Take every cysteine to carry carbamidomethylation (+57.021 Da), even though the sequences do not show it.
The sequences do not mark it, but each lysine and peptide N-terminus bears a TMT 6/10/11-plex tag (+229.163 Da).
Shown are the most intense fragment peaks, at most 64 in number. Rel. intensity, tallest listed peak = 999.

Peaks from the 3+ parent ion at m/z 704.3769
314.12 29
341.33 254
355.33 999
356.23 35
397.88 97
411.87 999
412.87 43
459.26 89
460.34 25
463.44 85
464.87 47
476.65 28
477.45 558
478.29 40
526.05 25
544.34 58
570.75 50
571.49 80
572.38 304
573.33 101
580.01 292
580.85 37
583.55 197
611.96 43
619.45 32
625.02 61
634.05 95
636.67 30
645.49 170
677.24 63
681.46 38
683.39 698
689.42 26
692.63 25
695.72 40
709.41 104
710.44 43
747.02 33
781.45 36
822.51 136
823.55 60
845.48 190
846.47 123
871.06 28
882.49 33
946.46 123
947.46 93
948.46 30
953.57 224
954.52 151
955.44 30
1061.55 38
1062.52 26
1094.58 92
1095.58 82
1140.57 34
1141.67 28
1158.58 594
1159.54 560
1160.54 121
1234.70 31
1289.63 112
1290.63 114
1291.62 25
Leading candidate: TQIHIMPDTPEIM[Oxidation]LAR
Reliability: 99%
Modified residues: oxidation on M13 | Monoisotopic mass: 2110.1118 Da | Precursor error: -1.4 ppm | Share of listed intensity explained: 71% | Backbone bonds with an ion: 9 of 15 | From protein: Nebulin (Neb, A0A571BF58) | Protein's organism: Mus musculus | Order not fixed by the main ion series: T1-Q2, P10-E11, I12-R16
Labelled peaks:
341.33  y3-H2O+
355.33  b4++
411.87  b5++
459.26  b2+
460.34  b2+ isotope
477.45  b6++
544.34  a3+
570.75  y10-H2O++
572.38  b3+
573.33  b3+ isotope
580.01  y10++
583.55  b8++
619.45  y5+
634.05  b9++
645.49  y11++
681.46  a4+
709.41  b4+
710.44  b4+ isotope
747.02  b11++
822.51  b5+
823.55  b5+ isotope
845.48  y7+
846.47  y7+ isotope
946.46  y8+
947.46  y8+ isotope
953.57  b6+
954.52  b6+ isotope
1061.55  y9+
1062.52  y9+ isotope
1140.57  y10-H2O+
1141.67  y10-H2O+ isotope
1158.58  y10+
1289.63  y11+
1290.63  y11+ isotope

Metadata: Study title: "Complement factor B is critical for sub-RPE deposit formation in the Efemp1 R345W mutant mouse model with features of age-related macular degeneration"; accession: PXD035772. The analysed material came from Mus musculus. Protease for the digest: trypsin. Mass spectrometer: Orbitrap Fusion Lumos. Fragmentation method: CID. Fragment masses are of low resolution, good to about 0.5 m/z.